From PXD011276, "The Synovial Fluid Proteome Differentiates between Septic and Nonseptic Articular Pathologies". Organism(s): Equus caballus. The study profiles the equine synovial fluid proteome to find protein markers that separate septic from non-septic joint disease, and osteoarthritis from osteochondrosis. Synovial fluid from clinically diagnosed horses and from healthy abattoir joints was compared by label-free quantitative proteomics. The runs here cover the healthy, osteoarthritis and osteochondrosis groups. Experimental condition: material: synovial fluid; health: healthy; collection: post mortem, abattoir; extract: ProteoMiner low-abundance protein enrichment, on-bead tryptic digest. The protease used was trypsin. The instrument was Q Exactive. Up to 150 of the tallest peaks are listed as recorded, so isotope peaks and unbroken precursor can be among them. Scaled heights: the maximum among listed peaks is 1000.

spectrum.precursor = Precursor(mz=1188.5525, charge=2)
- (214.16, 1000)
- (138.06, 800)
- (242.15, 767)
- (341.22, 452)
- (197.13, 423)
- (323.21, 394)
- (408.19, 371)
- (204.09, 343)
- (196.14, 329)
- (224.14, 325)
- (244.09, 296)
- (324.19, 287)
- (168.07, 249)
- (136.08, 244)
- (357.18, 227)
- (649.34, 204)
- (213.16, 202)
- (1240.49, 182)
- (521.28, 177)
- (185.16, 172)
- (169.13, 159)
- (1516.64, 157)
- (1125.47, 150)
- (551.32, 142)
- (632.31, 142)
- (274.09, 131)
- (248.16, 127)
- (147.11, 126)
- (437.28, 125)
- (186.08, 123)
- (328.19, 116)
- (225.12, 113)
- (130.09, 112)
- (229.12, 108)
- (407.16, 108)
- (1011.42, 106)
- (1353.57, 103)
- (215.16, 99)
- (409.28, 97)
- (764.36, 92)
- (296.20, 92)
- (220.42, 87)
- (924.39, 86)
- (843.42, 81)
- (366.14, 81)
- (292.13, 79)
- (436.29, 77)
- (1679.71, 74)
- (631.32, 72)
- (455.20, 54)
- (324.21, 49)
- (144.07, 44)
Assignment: QIVIDQYYLDNSC(+57.02)DQLC(+57.02)TK 0.99
Modified residues: carbamidomethylation on C13 and carbamidomethylation on C17
Formula: C101H158N26O36S2
Monoisotopic mass: 2375.0773 Da
Explained intensity: 73%
Bond coverage: 15 of 18
Protein: Complement component C6 (C6, A0A5F5PZ48)
Protein positions: 69-87
Organism: Equus caballus
Residues whose order the peaks leave open: Q1-I2, I4-Q6
Fragment matches:
147.11,y1
248.16,y2
408.19,y3
521.28,y4
649.34,y5
764.36,y6
924.39,y7
1011.42,y8
1125.47,y9
1240.49,y10
1353.57,y11
1516.64,y12
1679.71,y13
242.15,b2
341.22,b3
130.09,y1-NH3
631.32,y5-H2O
632.31,y5-NH3
224.14,b2-H2O
225.12,b2-NH3
323.21,b3-H2O
324.19,b3-NH3
436.29,b4-H2O
437.28,b4-NH3
551.32,b5-H2O
843.42,b7-NH3
214.16,a2
185.16,int(IV-CO)
213.16,int(IV)
229.12,int(ID)
244.09,int(DQ)
292.13,int(QY)
328.19,int(VID)
357.18,int(IDQ)
407.16,int(DQY)
455.20,int(QYY)
136.08,Y immonium
215.16,a2 M+1
324.21,b3-H2O M+1